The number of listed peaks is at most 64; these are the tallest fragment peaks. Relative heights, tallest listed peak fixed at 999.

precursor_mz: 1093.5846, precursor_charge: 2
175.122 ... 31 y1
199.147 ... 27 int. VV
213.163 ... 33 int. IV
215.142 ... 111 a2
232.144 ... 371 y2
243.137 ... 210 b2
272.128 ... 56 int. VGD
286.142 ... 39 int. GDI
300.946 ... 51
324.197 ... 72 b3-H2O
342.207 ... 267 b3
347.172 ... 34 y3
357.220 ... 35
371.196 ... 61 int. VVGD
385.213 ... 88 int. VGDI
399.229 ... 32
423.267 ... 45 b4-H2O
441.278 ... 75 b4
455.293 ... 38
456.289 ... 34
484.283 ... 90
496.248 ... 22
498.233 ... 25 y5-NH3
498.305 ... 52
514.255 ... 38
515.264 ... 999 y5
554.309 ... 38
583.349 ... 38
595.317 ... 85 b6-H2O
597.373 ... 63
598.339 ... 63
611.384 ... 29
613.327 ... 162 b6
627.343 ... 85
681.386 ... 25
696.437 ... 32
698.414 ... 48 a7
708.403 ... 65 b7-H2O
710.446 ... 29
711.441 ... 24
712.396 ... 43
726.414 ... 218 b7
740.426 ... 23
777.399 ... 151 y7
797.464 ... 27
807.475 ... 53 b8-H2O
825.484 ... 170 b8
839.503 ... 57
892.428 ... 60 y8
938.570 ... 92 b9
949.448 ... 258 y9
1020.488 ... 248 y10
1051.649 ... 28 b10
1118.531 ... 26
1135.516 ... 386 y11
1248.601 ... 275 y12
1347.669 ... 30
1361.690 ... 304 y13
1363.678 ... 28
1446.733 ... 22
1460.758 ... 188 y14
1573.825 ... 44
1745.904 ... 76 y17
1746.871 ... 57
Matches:
1. EIVVGDIVLLDAGDYVPADGR (confidence 99%)
Modified residues: none
Calculated mass: 2185.1267 Da
Error: +12.8 ppm
Intensity explained: 82%
Bonds covered: 16 of 20
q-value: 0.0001
Neutral mass: 2185.155 Da
Stretches of unproven order: E1-I2, G5-D6, Y15-V16, P17-A18

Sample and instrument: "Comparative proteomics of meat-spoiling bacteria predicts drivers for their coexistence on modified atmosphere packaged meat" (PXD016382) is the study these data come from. Cleaved with trypsin. Fragmentation: HCD; instrument: Q Exactive HF-X.